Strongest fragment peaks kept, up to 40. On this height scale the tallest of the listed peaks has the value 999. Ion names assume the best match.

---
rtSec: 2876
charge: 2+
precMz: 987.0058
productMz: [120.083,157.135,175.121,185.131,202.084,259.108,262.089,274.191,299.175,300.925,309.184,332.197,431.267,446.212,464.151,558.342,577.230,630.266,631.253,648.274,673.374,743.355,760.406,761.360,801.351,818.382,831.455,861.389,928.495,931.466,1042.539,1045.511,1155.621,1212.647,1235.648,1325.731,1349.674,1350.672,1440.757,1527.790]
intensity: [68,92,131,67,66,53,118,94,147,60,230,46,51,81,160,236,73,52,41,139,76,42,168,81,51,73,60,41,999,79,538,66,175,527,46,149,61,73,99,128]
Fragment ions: {"y1": 175.121, "y2": 274.191, "y5": 558.342, "y6": 673.374, "y7": 760.406, "y9": 928.495, "y10": 1042.539, "y11": 1155.621, "y12": 1212.647, "y13": 1325.731, "y14": 1440.757, "y15": 1527.790, "b2": 185.131, "b3": 299.175, "b4": 446.212, "b6": 648.274, "b7": 761.360, "b8": 818.382, "b9": 931.466, "b10": 1045.511, "b6-18": 630.266, "b6-17": 631.253, "b7-18": 743.355, "b8-17": 801.351, "a2": 157.135, "NM(ox) internal": 262.089, "NM(ox)SD internal": 464.151}
Peptide: AINM(ox)SDLGLNPASDGNIVR
How sure: 99%
Runners-up: none
Mods: oxidation on M4
Formula: C81H137N25O30S
Cleavages seen: 14 of 18
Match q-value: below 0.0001
Residues whose order the peaks leave open: A1-I2, P11-A12, G15-I17

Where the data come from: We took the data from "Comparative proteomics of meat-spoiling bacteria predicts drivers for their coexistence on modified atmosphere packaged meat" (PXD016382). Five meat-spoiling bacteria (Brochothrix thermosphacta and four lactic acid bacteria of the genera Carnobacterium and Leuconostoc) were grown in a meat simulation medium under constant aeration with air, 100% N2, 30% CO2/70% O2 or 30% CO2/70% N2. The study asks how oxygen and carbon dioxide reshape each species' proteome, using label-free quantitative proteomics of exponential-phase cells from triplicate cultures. The sample: material: bacterial cells; medium: meat simulation medium; time: exponential growth phase. Enzyme: trypsin. MS2 spectra: HCD, acquired on Q Exactive HF-X.